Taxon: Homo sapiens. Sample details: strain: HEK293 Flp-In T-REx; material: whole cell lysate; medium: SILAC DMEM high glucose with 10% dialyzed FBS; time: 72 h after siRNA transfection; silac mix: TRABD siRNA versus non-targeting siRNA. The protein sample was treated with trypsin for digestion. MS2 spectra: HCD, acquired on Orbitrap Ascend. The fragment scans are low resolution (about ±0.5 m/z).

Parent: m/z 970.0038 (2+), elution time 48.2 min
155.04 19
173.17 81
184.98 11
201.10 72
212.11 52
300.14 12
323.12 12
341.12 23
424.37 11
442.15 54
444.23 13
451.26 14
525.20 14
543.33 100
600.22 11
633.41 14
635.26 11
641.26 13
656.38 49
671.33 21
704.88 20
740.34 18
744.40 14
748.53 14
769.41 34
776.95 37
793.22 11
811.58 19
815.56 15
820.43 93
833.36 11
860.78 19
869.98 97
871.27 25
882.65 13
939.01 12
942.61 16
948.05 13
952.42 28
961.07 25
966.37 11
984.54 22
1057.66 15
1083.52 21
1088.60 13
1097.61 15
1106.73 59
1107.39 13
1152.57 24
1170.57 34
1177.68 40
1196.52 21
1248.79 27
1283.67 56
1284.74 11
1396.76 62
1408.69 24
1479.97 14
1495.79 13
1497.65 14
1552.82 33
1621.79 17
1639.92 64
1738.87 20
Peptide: TVVSGSC(+57.02)AAHSLLITTEGK(+8.01)
P(correct): 0.99
Mods: carbamidomethylation on C7 and a heavy SILAC label on K19 | Formula: C75[13C]6H139N21[15N]2O29S | Theoretical neutral mass: 1937.9972 Da | Mass error: -2.1 ppm | Explained intensity: 80% | Cleavages seen: 16 of 18 | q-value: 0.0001 | From protein: Protein RCC2 (RCC2, Q9P258) | Organism: Homo sapiens | Residues the ladder does not order: T1-V2, H10-S11
Assignments:
| m/z | ion |
|---|---|
| 155.04 | y1 |
| 212.11 | y2 |
| 341.12 | y3 |
| 442.15 | y4 |
| 543.33 | y5 |
| 656.38 | y6 |
| 769.41 | y7 |
| 882.65 | y8 |
| 1106.73 | y10 |
| 1177.68 | y11 |
| 1248.79 | y12 |
| 1408.69 | y13 |
| 704.88 | y13²⁺ |
| 1495.79 | y14 |
| 748.53 | y14²⁺ |
| 1552.82 | y15 |
| 776.95 | y15²⁺ |
| 1639.92 | y16 |
| 820.43 | y16²⁺ |
| 1738.87 | y17 |
| 869.98 | y17²⁺ |
| 201.10 | b2 |
| 300.14 | b3 |
| 444.23 | b5 |
| 833.36 | b9 |
| 1170.57 | b12 |
| 1283.67 | b13 |
| 1396.76 | b14 |
| 1497.65 | b15 |
| 323.12 | y3-H2O |
| 525.20 | y5-H2O |
| 1088.60 | y10-H2O |
| 1621.79 | y16-H2O |
| 811.58 | y16-H2O²⁺ |
| 744.40 | b8-H2O |
| 952.42 | b10-H2O |
| 1152.57 | b12-H2O |
| 173.17 | a2 |
| 961.07 | prec-H2O²⁺ |
| 1284.74 | b13+i |